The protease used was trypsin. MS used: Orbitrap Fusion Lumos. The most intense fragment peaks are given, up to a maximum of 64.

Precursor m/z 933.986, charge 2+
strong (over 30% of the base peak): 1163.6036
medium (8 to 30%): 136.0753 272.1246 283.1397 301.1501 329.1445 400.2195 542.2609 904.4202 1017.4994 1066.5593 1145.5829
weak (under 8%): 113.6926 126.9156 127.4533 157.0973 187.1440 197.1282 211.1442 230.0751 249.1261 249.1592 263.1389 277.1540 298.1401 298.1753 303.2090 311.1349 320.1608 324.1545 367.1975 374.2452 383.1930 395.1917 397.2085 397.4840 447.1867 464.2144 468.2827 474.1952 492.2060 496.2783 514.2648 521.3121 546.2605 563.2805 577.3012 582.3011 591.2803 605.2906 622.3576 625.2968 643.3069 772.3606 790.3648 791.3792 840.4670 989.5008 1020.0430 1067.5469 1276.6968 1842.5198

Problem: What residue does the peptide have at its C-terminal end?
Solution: It is lysine (K).

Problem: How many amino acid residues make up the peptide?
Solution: It has 17 residues.

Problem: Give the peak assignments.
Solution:
374.2452	y3+ +NIK
521.3121	y4+ +F
622.3576	y5+ +T
840.4670	y7+ +AF
1066.5593	y9+ +PE
1163.6036	y10+ +P
582.3011	y10++
1276.6968	y11+ +L
157.0973	b2+ +VG
272.1246	b3+ +D
329.1445	b4+ +G
591.2803	b6+ +VY
1145.5829	y10-H2O+
311.1349	b4-H2O+
301.1501	a4+
563.2805	a6+
211.1442	internal LP
249.1261	internal FT
249.1592	internal YL-CO
263.1389	internal VY
277.1540	internal YL
298.1401	internal PEA
320.1608	internal GVY
324.1545	internal PPE
395.1917	internal PPEA
542.2609	internal PPEAF
546.2605	internal PEAFT
643.3069	internal PPEAFT
136.0753	Y immonium

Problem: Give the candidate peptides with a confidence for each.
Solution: VGDGVYLPPEAFTFNIK
Est. probability: 0.98